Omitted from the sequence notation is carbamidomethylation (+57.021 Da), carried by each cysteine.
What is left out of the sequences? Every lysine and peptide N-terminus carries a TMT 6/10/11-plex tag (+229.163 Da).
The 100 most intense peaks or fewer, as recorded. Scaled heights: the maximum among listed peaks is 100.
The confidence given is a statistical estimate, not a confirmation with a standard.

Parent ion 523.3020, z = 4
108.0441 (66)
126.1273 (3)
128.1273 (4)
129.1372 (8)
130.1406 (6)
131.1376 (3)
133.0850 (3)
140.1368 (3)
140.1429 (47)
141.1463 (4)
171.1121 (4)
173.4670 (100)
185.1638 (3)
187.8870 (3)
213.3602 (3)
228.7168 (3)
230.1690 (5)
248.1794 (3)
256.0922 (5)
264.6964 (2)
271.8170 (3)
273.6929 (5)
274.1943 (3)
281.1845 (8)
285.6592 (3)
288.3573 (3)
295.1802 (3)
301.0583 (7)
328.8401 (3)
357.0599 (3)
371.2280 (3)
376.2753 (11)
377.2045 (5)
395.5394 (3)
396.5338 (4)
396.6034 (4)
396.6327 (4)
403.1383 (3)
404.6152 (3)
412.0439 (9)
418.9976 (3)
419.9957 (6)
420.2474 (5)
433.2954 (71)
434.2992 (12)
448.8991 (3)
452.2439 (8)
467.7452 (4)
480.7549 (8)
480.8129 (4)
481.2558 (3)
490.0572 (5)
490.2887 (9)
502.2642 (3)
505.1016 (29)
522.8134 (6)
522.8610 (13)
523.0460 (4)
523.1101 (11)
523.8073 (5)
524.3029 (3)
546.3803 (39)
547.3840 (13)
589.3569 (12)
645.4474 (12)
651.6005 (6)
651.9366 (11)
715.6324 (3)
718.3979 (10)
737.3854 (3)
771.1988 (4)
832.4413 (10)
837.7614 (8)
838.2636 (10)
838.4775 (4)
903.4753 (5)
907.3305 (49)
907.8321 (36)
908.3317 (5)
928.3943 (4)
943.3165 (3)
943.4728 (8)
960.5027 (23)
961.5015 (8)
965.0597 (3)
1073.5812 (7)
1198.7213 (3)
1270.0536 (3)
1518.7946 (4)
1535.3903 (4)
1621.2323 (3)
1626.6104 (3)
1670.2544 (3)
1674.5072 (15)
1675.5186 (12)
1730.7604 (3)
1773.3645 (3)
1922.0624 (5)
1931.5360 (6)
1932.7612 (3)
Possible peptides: {"M[+15.9949]IVENAGLEGSVVIGK": "99%"}
Mods: oxidation on M1
Chemical formula: C86[13C]8H162N20[15N]2O28S
Calculated mass: 2089.1859 Da
Error: -3.3 ppm
Share of listed intensity explained: 31%
Cleavages seen: 12 of 15
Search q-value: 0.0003
Protein's organism: Chaetomium thermophilum
Stretches of unproven order: E9-V12
Ions assigned: 126.1273: tag reporter; 128.1273: tag reporter; 129.1372: tag reporter; 130.1406: tag reporter; 131.1376: tag reporter; 230.1690: whole tag; 273.6929: y3^2; 274.1943: y3^2 isotope; 376.2753: y1; 377.2045: b1; 433.2954: y2; 434.2992: y2 isotope; 490.2887: b2; 546.3803: y3; 547.3840: y3 isotope; 589.3569: b3; 645.4474: y4; 718.3979: b4; 832.4413: b5; 903.4753: b6; 943.4728: b7-NH3; 960.5027: b7; 961.5015: b7 isotope; 1073.5812: b8

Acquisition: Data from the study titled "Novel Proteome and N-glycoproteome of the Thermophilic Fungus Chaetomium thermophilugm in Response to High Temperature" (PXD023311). The sample under study is from Thermochaetoides thermophila. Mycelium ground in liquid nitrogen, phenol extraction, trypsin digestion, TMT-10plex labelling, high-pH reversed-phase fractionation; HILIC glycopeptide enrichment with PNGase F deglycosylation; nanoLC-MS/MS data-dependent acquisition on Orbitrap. Conditions of this sample: strain: CGMCC 3.17990; material: mycelium; medium: CCM medium; time: 3 days growth; temperature: 30, 50 and 55 °C mixed in one TMT set; fraction: 4. Digestion enzyme: trypsin. Instrument used: Q Exactive Plus. Fragmentation used: HCD.